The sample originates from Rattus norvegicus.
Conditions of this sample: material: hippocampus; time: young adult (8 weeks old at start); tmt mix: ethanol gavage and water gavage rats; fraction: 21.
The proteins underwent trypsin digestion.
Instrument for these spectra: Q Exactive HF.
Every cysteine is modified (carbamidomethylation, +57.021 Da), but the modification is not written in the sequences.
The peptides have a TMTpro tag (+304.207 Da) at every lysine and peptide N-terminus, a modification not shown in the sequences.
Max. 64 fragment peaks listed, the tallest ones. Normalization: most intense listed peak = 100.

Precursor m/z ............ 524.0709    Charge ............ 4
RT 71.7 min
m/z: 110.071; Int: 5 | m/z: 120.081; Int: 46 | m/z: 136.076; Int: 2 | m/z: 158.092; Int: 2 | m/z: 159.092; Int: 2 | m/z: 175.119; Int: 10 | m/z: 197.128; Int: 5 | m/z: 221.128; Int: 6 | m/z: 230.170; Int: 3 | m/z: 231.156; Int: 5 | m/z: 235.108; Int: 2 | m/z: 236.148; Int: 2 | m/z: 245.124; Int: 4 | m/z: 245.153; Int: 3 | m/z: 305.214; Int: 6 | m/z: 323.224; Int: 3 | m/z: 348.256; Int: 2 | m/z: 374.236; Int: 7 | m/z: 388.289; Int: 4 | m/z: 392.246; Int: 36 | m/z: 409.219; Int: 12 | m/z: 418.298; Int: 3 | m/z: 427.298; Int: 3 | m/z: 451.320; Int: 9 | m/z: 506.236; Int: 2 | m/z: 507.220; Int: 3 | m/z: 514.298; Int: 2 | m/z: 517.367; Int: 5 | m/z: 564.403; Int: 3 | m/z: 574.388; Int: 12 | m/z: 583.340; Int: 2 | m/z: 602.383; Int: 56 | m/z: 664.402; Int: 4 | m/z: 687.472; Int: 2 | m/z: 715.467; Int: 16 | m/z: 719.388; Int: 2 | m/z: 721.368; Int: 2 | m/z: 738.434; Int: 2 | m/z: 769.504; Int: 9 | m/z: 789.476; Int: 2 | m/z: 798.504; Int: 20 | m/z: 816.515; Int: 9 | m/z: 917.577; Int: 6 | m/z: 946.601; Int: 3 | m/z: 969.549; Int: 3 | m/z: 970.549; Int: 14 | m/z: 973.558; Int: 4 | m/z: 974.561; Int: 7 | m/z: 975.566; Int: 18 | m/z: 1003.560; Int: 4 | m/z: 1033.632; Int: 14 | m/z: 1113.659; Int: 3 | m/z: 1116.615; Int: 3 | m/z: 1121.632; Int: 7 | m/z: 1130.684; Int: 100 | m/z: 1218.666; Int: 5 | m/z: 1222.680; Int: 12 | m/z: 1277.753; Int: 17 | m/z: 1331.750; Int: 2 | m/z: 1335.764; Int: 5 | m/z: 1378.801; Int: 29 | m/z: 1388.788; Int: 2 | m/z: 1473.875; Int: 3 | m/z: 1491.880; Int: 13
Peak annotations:
- F immonium, 120.08
- y(1)-NH3, 158.09
- y(1), 175.12
- intact tag, 305.21
- b(1), 392.25
- y(4), 514.30
- a(3), 574.39
- b(3), 602.38
- a(4), 687.47
- b(4), 715.47
- b(5)-H2O, 798.50
- b(5), 816.52
- y(5), 946.60
- y(6), 1033.63
- y(7)-NH3, 1113.66
- y(7), 1130.68
- y(8), 1277.75
- y(9), 1378.80
- y(10)-H2O, 1473.88
- y(10), 1491.88
Proposed peptide: SPLLTFPSKEPLR (confident, 99%)
Theoretical neutral mass: 2092.2542 Da
Matched intensity: 65%
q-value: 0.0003